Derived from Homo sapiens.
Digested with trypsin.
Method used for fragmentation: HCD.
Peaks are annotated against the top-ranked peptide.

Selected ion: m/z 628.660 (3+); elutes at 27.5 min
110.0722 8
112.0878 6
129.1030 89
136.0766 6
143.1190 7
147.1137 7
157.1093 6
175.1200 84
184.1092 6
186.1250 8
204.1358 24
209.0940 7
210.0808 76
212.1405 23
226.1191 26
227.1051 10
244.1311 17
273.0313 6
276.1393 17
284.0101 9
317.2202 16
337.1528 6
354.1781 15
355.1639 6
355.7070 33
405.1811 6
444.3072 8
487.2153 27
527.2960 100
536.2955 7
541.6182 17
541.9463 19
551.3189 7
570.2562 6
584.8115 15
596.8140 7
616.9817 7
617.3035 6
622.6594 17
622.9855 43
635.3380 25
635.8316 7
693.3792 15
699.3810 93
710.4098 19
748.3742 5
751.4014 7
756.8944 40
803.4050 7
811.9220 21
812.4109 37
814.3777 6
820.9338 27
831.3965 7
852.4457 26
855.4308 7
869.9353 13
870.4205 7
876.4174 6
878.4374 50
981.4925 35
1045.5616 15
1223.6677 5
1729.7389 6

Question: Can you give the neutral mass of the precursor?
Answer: 1882.958 Da, the result of (m/z minus 1.00728) times 3.

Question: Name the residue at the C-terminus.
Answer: That is arginine (R).

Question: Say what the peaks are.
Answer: imm. H 110.07; imm. R-NH3 112.09; y1-H2O 157.11; y1 175.12; b2-H2O 226.12; b2-NH3 227.11; b2 244.13; b3-H2O 354.18; b3-NH3 355.16; y5 2+ 355.71; y3 444.31; b4 487.22; y8 2+ 527.30; internal-HELR 536.30; y9 2+ 584.81; prec-H2O 3+ 622.66; prec-NH3 3+ 622.99; y10 2+ 635.34; y5-NH3 693.38; y11 2+ 699.38; y5 710.41; y12-NH3 2+ 748.37; y12 2+ 756.89; y13-H2O 2+ 811.92; y13-NH3 2+ 812.41; y13 2+ 820.93; b7 831.40; b14 2+ 855.43; y14-NH3 2+ 869.94; y14 2+ 878.44

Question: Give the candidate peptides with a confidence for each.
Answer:
#1 KDQDKTDTLEHELRR | 99%

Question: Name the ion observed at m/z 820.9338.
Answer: The peak at m/z 820.9338 is y13 2+: the last 13 residues (QDKTDTLEHELRR), charge 2+.